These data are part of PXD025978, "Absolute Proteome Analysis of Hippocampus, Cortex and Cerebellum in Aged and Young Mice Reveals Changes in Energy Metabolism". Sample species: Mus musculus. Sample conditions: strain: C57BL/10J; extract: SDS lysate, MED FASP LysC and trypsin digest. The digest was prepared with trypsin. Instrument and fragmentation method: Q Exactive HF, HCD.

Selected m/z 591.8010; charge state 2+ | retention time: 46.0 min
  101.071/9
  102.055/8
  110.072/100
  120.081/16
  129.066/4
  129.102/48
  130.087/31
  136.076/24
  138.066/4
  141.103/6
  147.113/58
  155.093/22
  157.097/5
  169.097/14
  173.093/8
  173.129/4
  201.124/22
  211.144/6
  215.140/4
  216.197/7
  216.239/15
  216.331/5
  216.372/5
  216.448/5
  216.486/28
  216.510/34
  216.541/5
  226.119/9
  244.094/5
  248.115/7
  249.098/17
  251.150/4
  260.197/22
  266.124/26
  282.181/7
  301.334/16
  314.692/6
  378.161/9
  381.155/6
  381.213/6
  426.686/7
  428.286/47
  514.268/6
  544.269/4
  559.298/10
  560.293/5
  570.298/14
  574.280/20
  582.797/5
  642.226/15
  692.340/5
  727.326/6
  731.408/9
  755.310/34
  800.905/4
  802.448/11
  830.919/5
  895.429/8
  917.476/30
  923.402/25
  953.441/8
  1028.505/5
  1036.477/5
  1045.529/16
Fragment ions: 110.072 imm. H, 147.113 y1, 129.102 y1-18, 428.286 y4, 755.310 b7, 130.087 y1-17, 917.476 y9, 266.124 b2, 923.402 b9, 260.197 y2, 249.098 b2-17, 1045.529 y10, 642.226 b6, 169.097 int PA, 802.448 y8, 731.408 y7, 101.071 imm. Q, 378.161 b7(2+), 426.686 b8(2+), 248.115 b2-18, 282.181 int LPA, 211.144 int LP, 381.155 b3, 514.268 y10-18(2+), 141.103 int PA-28, 582.797 precursor-18(2+), 1028.505 y10-17, 244.094 int QD, 1036.477 b10
Top hit: HQDASCLPALK
Probability correct: 0.99
PTMs: none | Molecular formula: C50H83N15O16S | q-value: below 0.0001 | Protein's organism: Mus musculus | Observed mass: 1181.587 Da